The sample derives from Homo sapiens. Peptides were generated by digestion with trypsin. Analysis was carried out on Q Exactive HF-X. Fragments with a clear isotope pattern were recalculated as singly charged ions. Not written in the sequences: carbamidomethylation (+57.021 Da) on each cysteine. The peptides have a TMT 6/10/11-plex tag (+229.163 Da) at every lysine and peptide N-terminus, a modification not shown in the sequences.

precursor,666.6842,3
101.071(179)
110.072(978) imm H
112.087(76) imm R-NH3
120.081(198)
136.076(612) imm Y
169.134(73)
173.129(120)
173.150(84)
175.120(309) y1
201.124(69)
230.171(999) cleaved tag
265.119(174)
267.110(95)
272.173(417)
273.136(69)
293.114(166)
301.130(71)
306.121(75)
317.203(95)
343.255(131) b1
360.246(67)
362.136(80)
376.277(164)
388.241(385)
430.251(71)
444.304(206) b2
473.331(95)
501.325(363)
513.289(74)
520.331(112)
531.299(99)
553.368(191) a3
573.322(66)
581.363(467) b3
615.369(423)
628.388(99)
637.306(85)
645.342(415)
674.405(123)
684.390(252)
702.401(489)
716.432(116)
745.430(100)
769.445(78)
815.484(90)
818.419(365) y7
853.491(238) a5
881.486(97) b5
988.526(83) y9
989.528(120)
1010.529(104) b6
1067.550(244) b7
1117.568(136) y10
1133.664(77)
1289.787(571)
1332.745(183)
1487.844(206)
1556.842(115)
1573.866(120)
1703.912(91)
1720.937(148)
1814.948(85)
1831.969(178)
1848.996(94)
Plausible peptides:
1. LTHYHEGLPTTWGTR - very high, 99%
Modifications: only the fixed ones; Formula: C88[13C]4H137N24[15N]O25; Calculated mass: 1997.0322 Da; Error: -0.7 ppm; Cleavages seen: 8 of 14; Order not shown by the fragments: Y4-H5, P9-T14